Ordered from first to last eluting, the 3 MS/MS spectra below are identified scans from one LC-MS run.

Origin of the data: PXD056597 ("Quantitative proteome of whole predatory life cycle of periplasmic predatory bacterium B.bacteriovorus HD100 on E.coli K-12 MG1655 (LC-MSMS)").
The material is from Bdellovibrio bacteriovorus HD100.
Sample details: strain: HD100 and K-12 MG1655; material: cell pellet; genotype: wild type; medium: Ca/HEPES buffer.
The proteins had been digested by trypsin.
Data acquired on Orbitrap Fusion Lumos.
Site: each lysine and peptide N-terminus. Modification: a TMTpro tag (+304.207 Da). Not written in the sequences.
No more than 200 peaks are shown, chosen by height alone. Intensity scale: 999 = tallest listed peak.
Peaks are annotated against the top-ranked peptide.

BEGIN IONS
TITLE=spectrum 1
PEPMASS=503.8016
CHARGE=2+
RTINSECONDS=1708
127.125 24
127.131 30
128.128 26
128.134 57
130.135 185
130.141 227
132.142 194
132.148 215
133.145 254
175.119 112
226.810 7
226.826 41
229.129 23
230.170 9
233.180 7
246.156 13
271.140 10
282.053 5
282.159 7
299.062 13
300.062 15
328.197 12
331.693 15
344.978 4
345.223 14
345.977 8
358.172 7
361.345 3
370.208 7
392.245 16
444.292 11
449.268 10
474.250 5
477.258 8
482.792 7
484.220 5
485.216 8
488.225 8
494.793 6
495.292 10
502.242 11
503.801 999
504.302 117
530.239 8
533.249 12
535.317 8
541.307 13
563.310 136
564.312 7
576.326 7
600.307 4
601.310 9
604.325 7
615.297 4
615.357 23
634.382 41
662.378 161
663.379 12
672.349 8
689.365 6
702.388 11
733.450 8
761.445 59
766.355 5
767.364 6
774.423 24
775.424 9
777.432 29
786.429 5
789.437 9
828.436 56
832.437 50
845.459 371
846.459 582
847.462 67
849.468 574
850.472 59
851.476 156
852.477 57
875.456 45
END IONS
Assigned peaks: 175.12 y1; 246.16 y2; 345.22 y3; 444.29 y4; 615.36 y6; 392.25 b1; 449.27 b2; 563.31 b3; 662.38 b4; 761.45 b5; 229.13 y2-NH3; 328.20 y3-NH3; 541.31 y5-NH3; 535.32 a3; 634.38 a4; 733.45 a5; 494.79 parent-H2O(2+); 495.29 parent-NH3(2+); 503.80 parent(2+); 271.14 internal-GNV; 370.21 internal-GNVV; 127.13 reporter; 127.13 reporter; 128.13 reporter; 128.13 reporter; 130.14 reporter; 130.14 reporter; 132.14 reporter; 132.15 reporter; 133.15 reporter; 504.30 parent(2+) 13C; 564.31 b3 13C; 663.38 b4 13C
Candidate: SGNVVAR, probability 0.99
Explained intensity: 56%
Backbone bonds with an ion: 6 of 6
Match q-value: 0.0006
Species: Bdellovibrio bacteriovorus
Measured neutral mass: 1005.589 Da
Stretches of unproven order: none

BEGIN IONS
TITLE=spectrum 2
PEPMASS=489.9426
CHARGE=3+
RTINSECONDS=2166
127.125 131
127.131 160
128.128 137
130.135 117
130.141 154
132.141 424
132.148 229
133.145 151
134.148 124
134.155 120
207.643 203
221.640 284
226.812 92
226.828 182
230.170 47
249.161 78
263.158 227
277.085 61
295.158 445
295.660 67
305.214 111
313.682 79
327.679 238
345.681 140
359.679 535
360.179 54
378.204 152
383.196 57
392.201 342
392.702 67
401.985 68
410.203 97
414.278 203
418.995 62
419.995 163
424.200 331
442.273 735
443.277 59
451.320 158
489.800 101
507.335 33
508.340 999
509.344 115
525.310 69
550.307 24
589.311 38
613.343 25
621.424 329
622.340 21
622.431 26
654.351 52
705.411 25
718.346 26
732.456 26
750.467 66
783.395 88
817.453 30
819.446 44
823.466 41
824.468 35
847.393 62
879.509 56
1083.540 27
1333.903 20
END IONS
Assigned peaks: 451.32 y1; 508.34 y2; 621.42 y3; 750.47 y4; 879.51 y5; 442.27 b1; 221.64 b1(2+); 589.31 b2; 295.16 b2(2+); 718.35 b3; 359.68 b3(2+); 847.39 b4; 424.20 b4(2+); 732.46 y4-H2O; 525.31 b2-CH4SO; 654.35 b3-CH4SO; 783.40 b4-CH4SO; 414.28 a1; 277.09 internal-M(+15.99)E; 305.21 cleaved tag; 127.13 reporter; 127.13 reporter; 128.13 reporter; 130.14 reporter; 130.14 reporter; 132.14 reporter; 132.15 reporter; 133.15 reporter; 134.15 reporter; 134.16 reporter; 295.66 b2(2+) 13C; 360.18 b3(2+) 13C; 443.28 b1 13C; 509.34 y2 13C; 622.43 y3 13C
Candidate: HM(+15.99)EEIGK, probability 0.99
Explained intensity: 71%
Backbone bonds with an ion: 6 of 6
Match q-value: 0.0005
Species: Bdellovibrio bacteriovorus
Measured neutral mass: 1466.806 Da
Stretches of unproven order: none

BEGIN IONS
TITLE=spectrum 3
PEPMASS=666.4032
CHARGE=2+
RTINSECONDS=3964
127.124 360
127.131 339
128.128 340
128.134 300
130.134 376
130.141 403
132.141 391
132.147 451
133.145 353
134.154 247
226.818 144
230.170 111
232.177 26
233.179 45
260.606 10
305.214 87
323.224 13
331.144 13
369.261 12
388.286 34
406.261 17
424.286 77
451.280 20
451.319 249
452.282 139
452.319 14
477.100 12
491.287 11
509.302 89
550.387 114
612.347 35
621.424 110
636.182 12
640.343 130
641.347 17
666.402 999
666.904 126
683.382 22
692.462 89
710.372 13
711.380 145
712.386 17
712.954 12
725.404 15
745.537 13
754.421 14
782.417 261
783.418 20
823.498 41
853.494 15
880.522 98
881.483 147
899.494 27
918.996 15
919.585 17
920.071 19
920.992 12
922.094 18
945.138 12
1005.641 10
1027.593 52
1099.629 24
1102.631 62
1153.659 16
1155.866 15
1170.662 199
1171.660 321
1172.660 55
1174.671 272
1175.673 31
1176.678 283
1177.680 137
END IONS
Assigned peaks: 451.32 y1; 550.39 y2; 621.42 y3; 692.46 y4; 823.50 y5; 880.52 y6; 452.28 b1; 509.30 b2; 640.34 b3; 711.38 b4; 782.42 b5; 881.48 b6; 491.29 b2-H2O; 424.29 a1; 612.35 a3; 683.38 a4; 754.42 a5; 853.49 a6; 666.40 parent(2+); 331.14 internal-GMAA; 305.21 cleaved tag; 127.12 reporter; 127.13 reporter; 128.13 reporter; 128.13 reporter; 130.13 reporter; 130.14 reporter; 132.14 reporter; 132.15 reporter; 133.15 reporter; 134.15 reporter; 452.32 y1 13C; 641.35 b3 13C; 666.90 parent(2+) 13C; 712.39 b4 13C; 783.42 b5 13C
Candidate: FGMAAVK, probability 0.99
Explained intensity: 76%
Backbone bonds with an ion: 6 of 6
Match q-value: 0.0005
Species: Bdellovibrio bacteriovorus
Measured neutral mass: 1330.792 Da
Stretches of unproven order: none